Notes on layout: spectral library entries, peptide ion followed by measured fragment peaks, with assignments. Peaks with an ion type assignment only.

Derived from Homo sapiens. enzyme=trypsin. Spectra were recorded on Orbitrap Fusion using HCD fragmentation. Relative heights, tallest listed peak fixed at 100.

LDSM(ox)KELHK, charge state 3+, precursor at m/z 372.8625
129.102/100 [y1-H2O+]
130.086/52 [y1-NH3+]
147.113/78 [y1+]
175.071/30 [DS-CO internal]
201.123/28 [a2+]
203.066/15 [DS internal]
229.118/17 [b2+]
235.074/10 [SM(ox) internal]
251.150/16 [LH internal]
266.161/18 [y2-H2O+]
276.138/4 [M(ox)K internal]
284.171/36 [y2+]
318.695/6 [y5-H2O++]
327.700/5 [y5++]
351.528/5 [p-CH4SO+++]
369.219/16 [y6-CH4SO++]
379.245/6 [y3-H2O+]
380.192/8 [ELH internal]
392.212/8 [y6-H2O++]
397.254/18 [y3+]
401.218/12 [y6++]
412.735/40 [y7-CH4SO++]
435.728/13 [y7-H2O++]
436.229/13 [y7-H2O++ iso1]
444.734/45 [y7++]
470.248/89 [y8-CH4SO++]
492.212/7 [SM(ox)KE internal]
493.244/26 [y8-H2O++]
493.739/29 [y8-NH3++]
502.247/83 [y8++]
508.288/22 [y4-H2O+]
526.298/26 [y4+]
636.384/9 [y5-H2O+]
654.393/40 [y5+]
656.324/13 [b6-CH4SO+]
720.326/19 [b6+]
737.433/12 [y6-CH4SO+]
801.422/5 [y6+]
Assignment confidence: firm

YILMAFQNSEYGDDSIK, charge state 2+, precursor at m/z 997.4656
120.081/8 [immonium F]
129.102/5 [y1-H2O+]
130.086/3 [y1-NH3+]
136.076/40 [immonium Y]
147.113/9 [y1+]
203.086/4 [MA internal]
217.137/12 [LM-CO internal]
227.175/7 [IL internal]
245.132/17 [LM internal]
249.160/80 [a2+]
260.197/3 [y2+]
276.134/6 [FQ internal]
277.155/100 [b2+]
316.169/19 [LMA internal]
331.124/3 [NSE internal]
347.170/3 [AFQ internal]
347.229/10 [y3+]
358.215/6 [ILM internal]
390.178/3 [FQN internal]
390.239/52 [b3+]
429.253/5 [ILMA internal]
462.255/12 [y4+]
493.284/4 [a4+]
521.279/5 [b4+]
564.320/5 [a5+]
577.285/5 [y5+]
592.317/8 [b5+]
634.305/23 [y6+]
739.390/3 [b6+]
797.367/23 [y7+]
859.385/3 [y15++]
908.397/3 [y8-H2O+]
926.408/11 [y8+]
1013.441/24 [y9+]
1109.479/4 [y10-H2O+]
1110.457/8 [y10-NH3+]
1127.486/39 [y10+]
1237.538/5 [y11-H2O+]
1238.517/25 [y11-NH3+]
1255.545/30 [y11+]
1385.588/5 [y12-NH3+]
1402.609/50 [y12+]
1456.631/8 [y13-NH3+]
1473.650/50 [y13+]
1604.688/26 [y14+]
1717.784/14 [y15+]
Assignment confidence: firm

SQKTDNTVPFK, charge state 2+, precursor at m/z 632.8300
129.102/54 [y1-H2O+]
130.086/8 [y1-NH3+]
147.113/23 [y1+]
188.103/3 [a2+]
198.088/1 [b2-H2O+]
199.071/5 [b2-NH3+]
216.098/31 [b2+]
217.133/15 [PF-CO internal]
245.129/13 [PF internal]
276.172/2 [y2-H2O+]
294.181/17 [y2+]
315.164/1 [NTV internal]
327.167/3 [b3-NH3+]
344.194/3 [b3+]
373.224/3 [y3-H2O+]
379.177/2 [b7-H2O++]
388.181/2 [b7++]
391.234/100 [y3+]
427.231/1 [b4-H2O+]
428.710/1 [b8-H2O++]
430.193/2 [DNTV internal]
432.174/3 [TDNT internal]
445.241/3 [b4+]
490.303/5 [y4+]
516.279/1 [y9-H2O++]
516.774/3 [y9-NH3++]
517.273/3 [y9-NH3++ iso1]
525.285/19 [y9++]
542.258/2 [b5-H2O+]
560.269/6 [b5+]
580.310/3 [y10-H2O++]
580.803/4 [y10-NH3++]
591.351/1 [y5+]
623.825/3 [p-H2O++]
624.321/8 [p-NH3++]
674.309/3 [b6+]
705.395/5 [y6+]
757.347/4 [b7-H2O+]
758.338/3 [b7-NH3+]
775.361/5 [b7+]
820.420/11 [y7+]
846.426/2 [a8+]
856.416/7 [b8-H2O+]
874.428/11 [b8+]
903.458/4 [y8-H2O+]
921.468/33 [y8+]
1032.545/2 [y9-NH3+]
1049.562/28 [y9+]
1118.554/1 [b10+]
Assignment confidence: firm

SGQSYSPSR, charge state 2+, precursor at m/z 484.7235
145.061/30 [b2+]
175.119/12 [y1+]
273.119/17 [b3+]
359.205/22 [y3+]
446.236/43 [y4+]
609.298/34 [y5+]
696.330/100 [y6+]
Assignment confidence: firm